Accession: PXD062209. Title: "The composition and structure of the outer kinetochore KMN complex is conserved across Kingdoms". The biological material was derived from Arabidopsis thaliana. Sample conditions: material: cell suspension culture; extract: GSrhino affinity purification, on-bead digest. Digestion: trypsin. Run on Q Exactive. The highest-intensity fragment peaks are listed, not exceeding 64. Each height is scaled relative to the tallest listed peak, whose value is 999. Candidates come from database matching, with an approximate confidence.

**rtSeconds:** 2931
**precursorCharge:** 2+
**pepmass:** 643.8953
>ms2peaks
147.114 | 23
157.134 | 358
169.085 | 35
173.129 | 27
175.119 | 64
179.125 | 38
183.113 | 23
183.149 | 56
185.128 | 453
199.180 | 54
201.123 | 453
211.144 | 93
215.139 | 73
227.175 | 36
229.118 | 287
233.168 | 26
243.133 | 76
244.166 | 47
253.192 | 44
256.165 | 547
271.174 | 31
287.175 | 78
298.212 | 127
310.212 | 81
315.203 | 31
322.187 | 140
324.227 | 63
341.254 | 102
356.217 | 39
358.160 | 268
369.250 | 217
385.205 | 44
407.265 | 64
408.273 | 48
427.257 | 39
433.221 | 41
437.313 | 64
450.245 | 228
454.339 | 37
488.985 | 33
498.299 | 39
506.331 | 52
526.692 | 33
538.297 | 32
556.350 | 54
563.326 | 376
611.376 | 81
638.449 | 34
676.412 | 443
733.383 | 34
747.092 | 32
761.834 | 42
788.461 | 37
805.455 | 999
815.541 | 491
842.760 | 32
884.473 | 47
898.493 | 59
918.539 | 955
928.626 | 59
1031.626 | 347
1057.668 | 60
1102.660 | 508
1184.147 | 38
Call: ALALLEILQFR, secure, 99%
Mods: none
Elemental formula: C61H103N15O15
Monoisotopic mass: 1285.7758 Da
Error: +0.2 ppm
Bond coverage: 9 of 10
Measured neutral mass: 1285.776 Da
Residues the ladder does not order: A1-L2
Fragment assignments:
a2: 157.134
y1: 175.119
b2: 185.128
internal LL-CO: 199.180
internal LE-CO: 215.139
internal LL: 227.175
internal LE: 243.133
b3: 256.165
internal LAL: 298.212
y2: 322.187
a4: 341.254
internal LLE: 356.217
b4: 369.250
internal ALLE: 427.257
y3-NH3: 433.221
y3: 450.245
y4: 563.326
b6: 611.376
y5: 676.412
y6: 805.455
y7: 918.539
y8: 1031.626
y9: 1102.660